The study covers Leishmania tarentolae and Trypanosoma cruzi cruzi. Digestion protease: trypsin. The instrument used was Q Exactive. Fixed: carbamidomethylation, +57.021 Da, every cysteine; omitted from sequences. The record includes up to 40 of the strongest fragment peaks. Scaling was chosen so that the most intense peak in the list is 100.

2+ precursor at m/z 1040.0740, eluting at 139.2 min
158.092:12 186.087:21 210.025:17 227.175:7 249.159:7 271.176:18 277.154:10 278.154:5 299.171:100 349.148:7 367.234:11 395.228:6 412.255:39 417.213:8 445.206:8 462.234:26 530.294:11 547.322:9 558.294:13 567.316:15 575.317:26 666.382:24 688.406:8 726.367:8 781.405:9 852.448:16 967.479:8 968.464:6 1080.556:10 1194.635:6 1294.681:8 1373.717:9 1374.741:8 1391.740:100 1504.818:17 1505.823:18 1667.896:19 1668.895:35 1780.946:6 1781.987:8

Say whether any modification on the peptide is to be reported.
No modification to report.

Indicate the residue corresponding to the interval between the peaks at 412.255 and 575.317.
Between the peaks lies a gap of 163.062, matching tyrosine (Y), for which the residue mass is 163.063.

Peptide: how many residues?
Length: 19 residues.

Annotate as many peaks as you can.
mz,ion
567.316,y5
666.382,y6 +V
781.405,y7 +D
852.448,y8 +A
967.479,y9 +D
1080.556,y10 +I
1294.681,y12 +TL
1391.740,y13 +P
1504.818,y14 +L
1667.896,y15 +Y
1780.946,y16 +I
186.087,b2 +NA
299.171,b3 +L
412.255,b4 +I
575.317,b5 +Y
688.406,b6 +L
1373.717,y13-H2O
1374.741,y13-NH3
395.228,b4-NH3
558.294,b5-NH3
158.092,a2
271.176,a3
547.322,a5
227.175,int LI
249.159,int IY-CO
277.154,int IY
1505.823,y14 iso1
1668.895,y15 iso1

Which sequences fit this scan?
1. NALIYLPTLIDADVGTYVK, probability 99%

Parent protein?
Large ribosomal subunit protein uL3m (C4B63_10g521, A0A2V2VR84, Trypanosoma cruzi), residues 320 to 338 (other genes whose proteins hold it: 2).

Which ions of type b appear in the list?
b2, b3, b4, b5 and b6.

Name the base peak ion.
For m/z 299.171, the assignment is b3: the first 3 residues (NAL), charge 1+.